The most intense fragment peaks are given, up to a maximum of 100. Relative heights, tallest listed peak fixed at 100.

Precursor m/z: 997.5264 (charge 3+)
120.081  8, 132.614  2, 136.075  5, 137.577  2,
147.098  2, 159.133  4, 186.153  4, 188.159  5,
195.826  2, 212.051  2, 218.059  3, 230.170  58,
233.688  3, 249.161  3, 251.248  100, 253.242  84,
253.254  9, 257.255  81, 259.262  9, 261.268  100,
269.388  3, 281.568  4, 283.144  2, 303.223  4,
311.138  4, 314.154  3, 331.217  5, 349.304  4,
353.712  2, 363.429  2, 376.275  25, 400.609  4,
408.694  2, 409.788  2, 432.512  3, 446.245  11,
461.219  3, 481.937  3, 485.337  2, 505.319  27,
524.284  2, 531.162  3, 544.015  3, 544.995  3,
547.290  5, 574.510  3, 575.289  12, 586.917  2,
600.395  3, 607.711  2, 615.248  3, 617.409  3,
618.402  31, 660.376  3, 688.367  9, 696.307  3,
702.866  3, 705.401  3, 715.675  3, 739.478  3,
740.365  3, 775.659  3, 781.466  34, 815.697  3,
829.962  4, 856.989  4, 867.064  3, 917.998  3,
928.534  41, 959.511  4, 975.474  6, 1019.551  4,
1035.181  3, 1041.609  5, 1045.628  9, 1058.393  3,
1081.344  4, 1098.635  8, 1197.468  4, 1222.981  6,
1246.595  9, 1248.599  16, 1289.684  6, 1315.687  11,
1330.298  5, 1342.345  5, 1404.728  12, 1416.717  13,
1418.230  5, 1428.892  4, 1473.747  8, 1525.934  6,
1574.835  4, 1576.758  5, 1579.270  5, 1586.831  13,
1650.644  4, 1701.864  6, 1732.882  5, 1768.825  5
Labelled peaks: 376.275 -> y1, 505.319 -> y2, 618.402 -> y3, 781.466 -> y4, 928.534 -> y5, 1041.609 -> y6, 1098.635 -> y7, 1315.687 -> y9, 1416.717 -> y10, 1473.747 -> y11, 1586.831 -> y12, 1701.864 -> y13, 331.217 -> b1, 446.245 -> b2, 575.289 -> b3, 688.367 -> b4, 1045.628 -> b5, 1289.684 -> b7, 1404.728 -> b8, 702.866 -> b8++, 1574.835 -> b10, 1732.882 -> b12, 975.474 -> b14++, 600.395 -> y3-H2O, 303.223 -> a1, 547.290 -> a3, 660.376 -> a4, 120.081 -> imm. F, 136.075 -> imm. Y, 230.170 -> cleaved tag
Proposed peptide: [+229.1629]-TDEIK[+229.1629]EDDLGTGC[+57.0215]GLFYIEK[+229.1629] - 0.99
Monoisotopic mass: 2989.5563 Da
Error: +0.4 ppm
Explained intensity: 39%
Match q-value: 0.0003
Organism: Mytilus galloprovincialis

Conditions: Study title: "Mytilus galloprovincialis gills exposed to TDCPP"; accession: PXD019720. Sampled organism(s): Mytilus galloprovincialis. Sample conditions: run type: fraction series; material: gills; mixed conditions: control, solvent control (acetone) and TDCPP 10 µg/L at 7 and 28 days; extract: high pH reversed-phase peptide fraction; fraction: fraction 4. The peptides result from digestion with trypsin. Acquisition was done on LTQ Orbitrap Elite.